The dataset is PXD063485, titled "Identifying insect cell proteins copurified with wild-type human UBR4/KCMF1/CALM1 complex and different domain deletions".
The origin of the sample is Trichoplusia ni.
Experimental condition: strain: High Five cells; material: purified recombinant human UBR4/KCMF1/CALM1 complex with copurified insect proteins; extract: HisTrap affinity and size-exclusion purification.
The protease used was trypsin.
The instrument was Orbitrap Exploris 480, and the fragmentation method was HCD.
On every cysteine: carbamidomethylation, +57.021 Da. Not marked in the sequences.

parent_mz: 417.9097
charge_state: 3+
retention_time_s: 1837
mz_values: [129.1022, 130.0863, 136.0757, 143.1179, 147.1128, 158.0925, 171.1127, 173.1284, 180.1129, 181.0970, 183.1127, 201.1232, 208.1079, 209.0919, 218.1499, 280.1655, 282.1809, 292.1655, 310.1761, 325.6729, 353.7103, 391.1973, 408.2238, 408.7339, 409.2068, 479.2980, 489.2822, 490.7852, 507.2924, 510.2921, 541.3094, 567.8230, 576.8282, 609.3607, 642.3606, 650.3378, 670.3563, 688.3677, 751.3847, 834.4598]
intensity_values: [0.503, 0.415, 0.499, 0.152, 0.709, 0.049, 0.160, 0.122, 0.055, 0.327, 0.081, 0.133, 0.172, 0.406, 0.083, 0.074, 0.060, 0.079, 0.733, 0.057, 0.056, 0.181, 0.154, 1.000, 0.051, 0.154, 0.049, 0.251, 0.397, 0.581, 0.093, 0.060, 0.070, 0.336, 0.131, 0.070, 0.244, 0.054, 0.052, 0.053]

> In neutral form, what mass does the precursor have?
1250.707 Da, obtained as 3 × (m/z − 1.00728).

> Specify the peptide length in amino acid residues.
The peptide has 12 residues.

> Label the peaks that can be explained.
129.1022 -> y1-18 | 130.0863 -> y1-17 | 143.1179 -> a2 | 147.1128 -> y1 | 171.1127 -> b2 | 201.1232 -> y2-17 | 218.1499 -> y2 | 280.1655 -> y5^2 | 490.7852 -> y9^2 | 541.3094 -> y10^2 | 567.8230 -> y11-18^2 | 576.8282 -> y11^2 | 650.3378 -> int(PARPNN)

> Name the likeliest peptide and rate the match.
VATPARPNNLAK (confidence 0.99)

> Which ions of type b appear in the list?
b2.

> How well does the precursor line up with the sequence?
With a calculated m/z of 417.9104, the error comes to -1.8 ppm.

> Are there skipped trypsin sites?
Count: 0.

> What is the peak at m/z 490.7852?
Identity of m/z 490.7852: y9^2 - the last 9 residues (PARPNNLAK), charge 2+.